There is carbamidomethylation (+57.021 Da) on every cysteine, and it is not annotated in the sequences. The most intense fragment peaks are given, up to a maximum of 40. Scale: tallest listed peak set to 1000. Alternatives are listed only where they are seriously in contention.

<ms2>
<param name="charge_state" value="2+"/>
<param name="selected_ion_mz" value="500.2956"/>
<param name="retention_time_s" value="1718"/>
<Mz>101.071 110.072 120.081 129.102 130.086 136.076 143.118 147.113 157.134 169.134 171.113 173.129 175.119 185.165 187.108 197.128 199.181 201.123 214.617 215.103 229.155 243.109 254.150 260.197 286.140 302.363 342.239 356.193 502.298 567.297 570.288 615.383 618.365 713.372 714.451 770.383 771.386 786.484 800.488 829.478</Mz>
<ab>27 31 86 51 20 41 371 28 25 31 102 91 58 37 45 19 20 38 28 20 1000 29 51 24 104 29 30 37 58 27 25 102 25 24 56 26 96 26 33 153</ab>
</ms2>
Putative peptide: GIDVINQIK (99%)
Mods: none
Formula: C44H78N12O14
Precursor mass error: +0.6 ppm
Cleavages seen: 6 of 8
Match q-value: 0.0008
Order not fixed by the main ion series: G1-I2, N6-Q7
Identified fragments:
y1	147.11
y2	260.20
y4	502.30
y5	615.38
y6	714.45
y7	829.48
b2	171.11
b3	286.14
y1-18	129.10
y1-17	130.09
a2	143.12
internal-INQ	356.19
imm Q	101.07

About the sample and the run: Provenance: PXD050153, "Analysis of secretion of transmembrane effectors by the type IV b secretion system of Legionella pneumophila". The sample comes from Legionella pneumophila. Peptides were generated by digestion with trypsin. Instrument = Q Exactive; fragmentation = HCD.